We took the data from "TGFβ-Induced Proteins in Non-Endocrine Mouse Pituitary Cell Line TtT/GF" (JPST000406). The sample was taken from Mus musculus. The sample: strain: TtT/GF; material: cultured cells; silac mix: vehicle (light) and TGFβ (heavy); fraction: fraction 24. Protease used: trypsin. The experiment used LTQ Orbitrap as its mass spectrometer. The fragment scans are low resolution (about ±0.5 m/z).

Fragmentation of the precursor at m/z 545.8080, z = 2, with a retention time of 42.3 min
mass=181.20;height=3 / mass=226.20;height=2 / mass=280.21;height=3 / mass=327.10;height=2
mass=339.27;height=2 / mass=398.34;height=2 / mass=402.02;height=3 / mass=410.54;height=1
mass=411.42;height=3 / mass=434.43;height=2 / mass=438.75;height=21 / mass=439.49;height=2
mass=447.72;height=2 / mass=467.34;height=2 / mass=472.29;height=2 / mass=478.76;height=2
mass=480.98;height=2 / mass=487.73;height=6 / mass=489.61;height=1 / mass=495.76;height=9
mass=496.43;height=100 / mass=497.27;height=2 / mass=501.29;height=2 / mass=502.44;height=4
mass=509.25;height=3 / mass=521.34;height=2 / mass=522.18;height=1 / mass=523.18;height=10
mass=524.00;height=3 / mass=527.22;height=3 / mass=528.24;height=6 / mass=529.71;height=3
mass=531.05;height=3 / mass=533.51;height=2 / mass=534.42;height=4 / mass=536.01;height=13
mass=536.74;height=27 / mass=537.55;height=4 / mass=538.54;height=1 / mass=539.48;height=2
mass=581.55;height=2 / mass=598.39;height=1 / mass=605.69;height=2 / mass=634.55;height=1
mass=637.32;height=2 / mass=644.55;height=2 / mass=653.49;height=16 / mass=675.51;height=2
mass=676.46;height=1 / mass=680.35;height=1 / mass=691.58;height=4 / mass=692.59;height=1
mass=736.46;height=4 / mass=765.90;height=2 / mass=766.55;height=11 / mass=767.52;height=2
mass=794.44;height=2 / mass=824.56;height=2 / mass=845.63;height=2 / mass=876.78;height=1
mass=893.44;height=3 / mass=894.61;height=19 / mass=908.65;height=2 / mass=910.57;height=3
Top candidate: VPQLNQMVR[+6.0201] (99%)
Modifications: a heavy SILAC label on R9
Molecular formula: C40[13C]6H81N15O13S
Error: -4.2 ppm
Intensity explained: 53%
Protein: Transferrin receptor protein 1 (Tfrc, Q62351)
Organism: Mus musculus
Precursor neutral mass: 1089.601 Da
Residues the ladder does not order: N5-Q6
Explained peaks:
* 181.20 = y1
* 280.21 = y2
* 411.42 = y3
* 496.43 = y8++
* 534.42 = b5-H2O
* 536.74 = precursor-H2O++
* 653.49 = y5
* 766.55 = y6
* 767.52 = y6 isotope
* 894.61 = y7
* 910.57 = b8